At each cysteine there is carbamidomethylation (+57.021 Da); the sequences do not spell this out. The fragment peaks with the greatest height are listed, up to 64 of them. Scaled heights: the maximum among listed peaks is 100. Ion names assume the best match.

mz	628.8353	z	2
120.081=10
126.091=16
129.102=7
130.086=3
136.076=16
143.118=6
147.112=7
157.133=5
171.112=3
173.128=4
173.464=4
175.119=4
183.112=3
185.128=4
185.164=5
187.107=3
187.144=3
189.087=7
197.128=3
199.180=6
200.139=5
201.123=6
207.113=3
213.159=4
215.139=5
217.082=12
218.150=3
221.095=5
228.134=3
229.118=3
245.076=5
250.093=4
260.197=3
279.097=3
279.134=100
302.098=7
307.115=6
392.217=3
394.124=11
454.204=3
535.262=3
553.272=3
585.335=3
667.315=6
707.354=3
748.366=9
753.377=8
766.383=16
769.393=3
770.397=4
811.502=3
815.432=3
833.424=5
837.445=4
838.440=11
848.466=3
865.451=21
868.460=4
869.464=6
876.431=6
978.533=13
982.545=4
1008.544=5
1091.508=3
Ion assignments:
136.076: Imm-Y
185.164: internal VI-CO
187.107: internal SV
213.159: internal VI
279.134: y2
392.217: y3
454.204: b5
535.262: b6-H2O
553.272: b6
667.315: b7
748.366: b8-H2O
766.383: b8
865.451: b9
978.533: b10
Best candidate: ASAHSVNVVIPY, probability 0.99
Mods: none
Formula: C57H89N15O17
Theoretical neutral mass: 1255.6561 Da
Mass error: -0.0 ppm
Intensity explained: 45%
Bonds covered: 6 of 11
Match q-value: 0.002
Measured neutral mass: 1255.656 Da
Cleavage: one end was not made by the enzyme

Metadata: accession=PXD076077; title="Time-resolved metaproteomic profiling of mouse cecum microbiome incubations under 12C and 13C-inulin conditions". Digestion: trypsin. Measured on Orbitrap Fusion (HCD).